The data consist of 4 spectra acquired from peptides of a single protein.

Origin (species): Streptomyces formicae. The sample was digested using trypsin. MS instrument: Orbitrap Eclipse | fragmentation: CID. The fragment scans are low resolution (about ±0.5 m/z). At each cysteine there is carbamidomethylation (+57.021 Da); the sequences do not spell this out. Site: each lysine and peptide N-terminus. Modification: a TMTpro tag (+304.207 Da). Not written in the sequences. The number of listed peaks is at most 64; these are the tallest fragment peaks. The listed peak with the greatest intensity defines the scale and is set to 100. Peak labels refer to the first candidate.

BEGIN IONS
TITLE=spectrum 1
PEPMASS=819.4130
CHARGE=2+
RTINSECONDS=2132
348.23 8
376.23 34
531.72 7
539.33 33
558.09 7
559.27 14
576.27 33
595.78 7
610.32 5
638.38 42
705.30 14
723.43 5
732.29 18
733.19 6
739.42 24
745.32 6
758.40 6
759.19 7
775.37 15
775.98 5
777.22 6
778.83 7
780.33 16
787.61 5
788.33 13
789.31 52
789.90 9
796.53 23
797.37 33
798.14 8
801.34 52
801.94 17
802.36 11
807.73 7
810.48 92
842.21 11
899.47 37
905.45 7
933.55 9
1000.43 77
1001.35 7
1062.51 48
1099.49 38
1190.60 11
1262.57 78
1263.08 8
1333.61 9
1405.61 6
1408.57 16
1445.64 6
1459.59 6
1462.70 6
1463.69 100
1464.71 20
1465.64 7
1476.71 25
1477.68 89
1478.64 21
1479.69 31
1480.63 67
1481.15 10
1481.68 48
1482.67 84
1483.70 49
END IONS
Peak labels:
| m/z | ion |
|---|---|
| 1463.69 | b11 |
| 810.48 | precursor-H2O^2 |
| 1262.57 | y11 |
| 1000.43 | y9 |
| 1062.51 | b7 |
| 638.38 | b3 |
| 1099.49 | y10 |
| 899.47 | y8 |
| 376.23 | b1 |
| 576.27 | y5 |
| 539.33 | b2 |
| 739.42 | b4 |
| 796.53 | b5 |
| 1464.71 | b11 isotope |
| 732.29 | b11^2 |
| 559.27 | y5-NH3 |
| 705.30 | y6 |
| 1190.60 | b8 |
| 933.55 | b6 |
| 348.23 | a1 |
| 1001.35 | y9 isotope |
| 905.45 | a6 |
| 595.78 | b8^2 |
| 1445.64 | b11-H2O |
| 610.32 | a3 |
Matches: {"AYVTGHEQGTDR": "firm, 99%"}

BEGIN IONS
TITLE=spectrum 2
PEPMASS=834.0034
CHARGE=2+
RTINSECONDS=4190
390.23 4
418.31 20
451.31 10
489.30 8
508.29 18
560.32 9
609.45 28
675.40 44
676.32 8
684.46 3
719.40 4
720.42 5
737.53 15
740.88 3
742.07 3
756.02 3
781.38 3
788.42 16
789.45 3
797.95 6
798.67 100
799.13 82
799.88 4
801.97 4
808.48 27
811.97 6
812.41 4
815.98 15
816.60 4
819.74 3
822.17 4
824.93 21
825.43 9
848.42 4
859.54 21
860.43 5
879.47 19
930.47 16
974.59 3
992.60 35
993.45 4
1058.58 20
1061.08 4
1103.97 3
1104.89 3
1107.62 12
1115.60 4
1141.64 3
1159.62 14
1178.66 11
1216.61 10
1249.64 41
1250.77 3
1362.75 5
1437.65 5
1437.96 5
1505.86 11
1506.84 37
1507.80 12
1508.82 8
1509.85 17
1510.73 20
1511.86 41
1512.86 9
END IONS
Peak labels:
| m/z | ion |
|---|---|
| 675.40 | b4 |
| 1249.64 | y10 |
| 992.60 | y7 |
| 609.45 | y3 |
| 808.48 | y5 |
| 824.93 | precursor-H2O^2 |
| 859.54 | b6 |
| 1058.58 | b8 |
| 418.31 | b1 |
| 879.47 | y6 |
| 508.29 | y2 |
| 930.47 | b7 |
| 788.42 | b5 |
| 737.53 | y4 |
| 1159.62 | b9 |
| 1107.62 | y8 |
| 1178.66 | y9 |
| 451.31 | y1 |
| 1216.61 | b10 |
| 560.32 | b3 |
| 489.30 | b2 |
| 676.32 | b4 isotope |
| 720.42 | y4-NH3 |
| 860.43 | b6 isotope |
| 719.40 | y4-H2O |
| 390.23 | a1 |
| 993.45 | y7 isotope |
| 789.45 | b5 isotope |
| 1250.77 | y10 isotope |
| 1141.64 | b9-H2O |
| 974.59 | y7-H2O |
Matches: {"IAADLAAQTGK": "firm, 99%"}

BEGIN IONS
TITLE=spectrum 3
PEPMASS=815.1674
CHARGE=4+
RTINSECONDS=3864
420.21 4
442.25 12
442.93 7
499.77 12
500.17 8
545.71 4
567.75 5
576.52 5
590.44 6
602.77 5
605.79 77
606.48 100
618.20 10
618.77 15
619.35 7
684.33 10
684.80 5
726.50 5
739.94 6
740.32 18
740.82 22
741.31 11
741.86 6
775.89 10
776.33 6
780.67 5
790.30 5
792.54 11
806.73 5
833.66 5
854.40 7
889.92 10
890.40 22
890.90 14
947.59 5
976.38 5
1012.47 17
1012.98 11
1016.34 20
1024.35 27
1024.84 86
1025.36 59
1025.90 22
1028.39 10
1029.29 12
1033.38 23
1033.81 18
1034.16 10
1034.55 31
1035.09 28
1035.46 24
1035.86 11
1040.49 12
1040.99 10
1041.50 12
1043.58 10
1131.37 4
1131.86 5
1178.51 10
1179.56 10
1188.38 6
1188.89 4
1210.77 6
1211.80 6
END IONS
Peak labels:
| m/z | ion |
|---|---|
| 1024.84 | b16^2 |
| 605.79 | y5^2 |
| 740.32 | b10^2 or y8^2 |
| 1012.47 | y13^2 |
| 1041.50 | b6 |
| 1040.49 | y14^2 |
| 889.92 | b13^2 or y11^2 |
| 1178.51 | b7 |
| 618.20 | b8^2 |
| 775.89 | b11^2 |
| 854.40 | y10^2 |
| 1210.77 | y5 |
| 420.21 | b1 |
Matches: {"DVFTCNHGPFANNPGDPDDKK": "firm, 99%"}

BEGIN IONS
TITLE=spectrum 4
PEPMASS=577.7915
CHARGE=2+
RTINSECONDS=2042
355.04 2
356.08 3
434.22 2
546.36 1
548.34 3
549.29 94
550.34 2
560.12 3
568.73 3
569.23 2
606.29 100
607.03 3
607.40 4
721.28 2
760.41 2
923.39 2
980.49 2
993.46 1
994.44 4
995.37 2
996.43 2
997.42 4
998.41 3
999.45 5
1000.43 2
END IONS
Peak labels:
| m/z | ion |
|---|---|
| 606.29 | y5 |
| 549.29 | b2 |
| 568.73 | precursor-H2O^2 |
| 980.49 | b6 |
| 434.22 | b1 |
| 760.41 | b4 |
| 923.39 | b5 |
| 550.34 | b2 isotope |
Matches: {"EDPNYGR": "firm, 99%"}

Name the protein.
GH64 domain-containing protein (KY5_7068c, A0A291QKP8).

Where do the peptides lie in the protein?
AYVTGHEQGTDR (57-68), EDPNYGR (146-152), IAADLAAQTGK (204-214), DVFTCNHGPFANNPGDPDDKK (308-328).

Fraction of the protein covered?
51 of 412 residues covered (12%).